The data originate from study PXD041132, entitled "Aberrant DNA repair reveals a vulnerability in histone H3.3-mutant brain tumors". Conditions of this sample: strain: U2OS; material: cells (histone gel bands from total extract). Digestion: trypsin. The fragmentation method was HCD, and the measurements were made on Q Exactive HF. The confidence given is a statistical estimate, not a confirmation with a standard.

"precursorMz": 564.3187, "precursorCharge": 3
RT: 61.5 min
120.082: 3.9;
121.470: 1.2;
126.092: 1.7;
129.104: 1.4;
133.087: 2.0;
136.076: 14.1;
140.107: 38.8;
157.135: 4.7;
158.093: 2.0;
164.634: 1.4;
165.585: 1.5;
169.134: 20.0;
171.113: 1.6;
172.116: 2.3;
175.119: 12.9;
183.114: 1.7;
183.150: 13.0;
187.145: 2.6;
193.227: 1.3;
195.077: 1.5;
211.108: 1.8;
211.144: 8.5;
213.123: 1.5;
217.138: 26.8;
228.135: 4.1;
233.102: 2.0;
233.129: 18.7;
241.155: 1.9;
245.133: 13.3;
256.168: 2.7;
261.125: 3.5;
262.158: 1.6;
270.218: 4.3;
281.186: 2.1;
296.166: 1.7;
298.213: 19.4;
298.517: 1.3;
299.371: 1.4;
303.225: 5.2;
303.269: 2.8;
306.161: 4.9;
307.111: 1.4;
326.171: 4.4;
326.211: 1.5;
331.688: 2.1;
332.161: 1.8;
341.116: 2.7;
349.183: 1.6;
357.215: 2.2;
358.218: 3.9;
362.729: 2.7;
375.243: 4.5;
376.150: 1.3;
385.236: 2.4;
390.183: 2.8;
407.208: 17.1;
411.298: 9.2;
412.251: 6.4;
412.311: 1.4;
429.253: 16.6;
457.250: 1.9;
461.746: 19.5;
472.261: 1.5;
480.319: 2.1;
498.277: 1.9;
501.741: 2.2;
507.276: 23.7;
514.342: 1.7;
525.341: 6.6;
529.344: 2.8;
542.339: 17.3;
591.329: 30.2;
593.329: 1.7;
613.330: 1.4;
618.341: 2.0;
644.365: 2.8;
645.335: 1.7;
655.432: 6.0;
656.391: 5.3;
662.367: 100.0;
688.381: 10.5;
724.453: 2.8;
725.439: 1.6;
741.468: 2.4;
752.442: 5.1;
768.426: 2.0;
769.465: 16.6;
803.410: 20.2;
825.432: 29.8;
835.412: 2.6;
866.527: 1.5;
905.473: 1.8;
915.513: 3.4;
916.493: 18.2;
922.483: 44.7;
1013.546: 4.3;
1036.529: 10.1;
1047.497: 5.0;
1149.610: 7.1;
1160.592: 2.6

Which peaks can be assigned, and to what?
175.119 is y1 | 306.161 is y2 | 407.208 is y3 | 591.329 is y4 | 296.166 is y4²⁺ | 662.367 is y5 | 331.688 is y5²⁺ | 825.432 is y6 | 922.483 is y7 | 461.746 is y7²⁺ | 1036.529 is y8 | 1149.610 is y9 | 245.133 is b2 | 358.218 is b3 | 542.339 is b4 | 769.465 is b6 | 385.236 is b6²⁺ | 866.527 is b7 | 158.093 is y1-NH3 | 390.183 is y3-NH3 | 645.335 is y5-NH3 | 752.442 is b6-NH3 | 217.138 is a2 | 514.342 is a4 | 741.468 is a6 | 228.135 is LN internal | 233.129 is PY-CO internal | 256.168 is AK(prop) internal | 261.125 is PY internal | 270.218 is LK(prop)-CO internal | 298.213 is LK(prop) internal | 332.161 is PYA internal | 357.215 is AK(prop)T internal | 411.298 is LK(prop)L internal | 429.253 is MLK(prop) internal | 525.341 is LK(prop)LN internal | 136.076 is imm. Y

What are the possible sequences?
IMLK(prop)LNPYAK(prop)TMR
Assignment confidence: very likely, 90%